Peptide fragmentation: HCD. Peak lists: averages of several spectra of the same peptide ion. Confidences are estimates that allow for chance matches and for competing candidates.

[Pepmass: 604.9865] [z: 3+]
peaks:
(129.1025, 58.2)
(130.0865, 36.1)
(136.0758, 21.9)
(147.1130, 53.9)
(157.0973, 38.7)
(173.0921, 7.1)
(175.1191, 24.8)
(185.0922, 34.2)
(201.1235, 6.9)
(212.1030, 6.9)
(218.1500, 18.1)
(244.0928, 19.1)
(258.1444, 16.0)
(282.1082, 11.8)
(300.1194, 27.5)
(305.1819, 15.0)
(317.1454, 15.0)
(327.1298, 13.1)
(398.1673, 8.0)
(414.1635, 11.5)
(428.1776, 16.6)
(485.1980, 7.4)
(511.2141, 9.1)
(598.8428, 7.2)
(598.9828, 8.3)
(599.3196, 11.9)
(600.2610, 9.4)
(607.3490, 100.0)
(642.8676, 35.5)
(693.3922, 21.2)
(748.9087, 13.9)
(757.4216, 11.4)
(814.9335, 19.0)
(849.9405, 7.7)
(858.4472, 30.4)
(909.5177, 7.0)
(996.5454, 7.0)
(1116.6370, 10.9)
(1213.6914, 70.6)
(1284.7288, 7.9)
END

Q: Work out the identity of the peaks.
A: y(1) at 147.1130; y(2) at 218.1500; y(3) at 305.1819; y(11) at 1116.6370; y(12) at 1213.6914; y(12)++ at 607.3490; y(13) at 1284.7288; y(13)++ at 642.8676; y(14)++ at 693.3922; y(15)++ at 757.4216; y(16)++ at 814.9335; y(17)++ at 858.4472; b(2) at 185.0922; b(3) at 300.1194; b(4) at 428.1776; b(6) at 600.2610; y(1)-H2O at 129.1025; y(1)-NH3 at 130.0865; y(2)-NH3 at 201.1235; y(15)-NH3++ at 748.9087; y(17)-NH3++ at 849.9405; b(3)-H2O at 282.1082; b(5)-H2O at 511.2141; a(2) at 157.0973; parent-H2O+++ at 598.9828; int(TA) at 173.0921; int(DQ) at 244.0928; parent-H2O+++ iso1 at 599.3196

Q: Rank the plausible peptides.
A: PSDQTAPGTSSRPILSAK (confidence 0.99)

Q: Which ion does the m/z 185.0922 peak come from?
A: That's b(2) at m/z 185.0922, in other words the first 2 residues (PS), charge 1+.